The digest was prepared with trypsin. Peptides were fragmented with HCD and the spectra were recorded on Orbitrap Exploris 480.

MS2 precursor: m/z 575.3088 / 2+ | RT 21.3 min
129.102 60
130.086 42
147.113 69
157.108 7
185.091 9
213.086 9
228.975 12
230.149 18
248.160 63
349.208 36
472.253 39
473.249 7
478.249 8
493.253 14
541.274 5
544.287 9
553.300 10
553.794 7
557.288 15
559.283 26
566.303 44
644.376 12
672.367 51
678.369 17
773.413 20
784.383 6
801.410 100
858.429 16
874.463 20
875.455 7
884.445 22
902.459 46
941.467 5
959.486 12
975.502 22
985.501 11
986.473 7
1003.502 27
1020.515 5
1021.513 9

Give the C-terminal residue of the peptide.
Lysine, symbol K.

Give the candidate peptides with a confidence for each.
RLSDSLETTK, near certain

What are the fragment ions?
y1-H2O (129.10), y1-NH3 (130.09), y1 (147.11), y2-H2O (230.15), y2 (248.16), y3 (349.21), b4 (472.25), y4 (478.25), b9-H2O++ (493.25), b5-H2O (541.27), b5 (559.28), precursor-H2O++ (566.30), a6 (644.38), b6 (672.37), y6 (678.37), a7 (773.41), b7-NH3 (784.38), b7 (801.41), a8 (874.46), b8-H2O (884.45), b8 (902.46), y9-H2O (975.50), b9-H2O (985.50), b9-NH3 (986.47), b9 (1003.50)

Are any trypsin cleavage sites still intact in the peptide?
Cleavage was missed after R1, for a total of 1.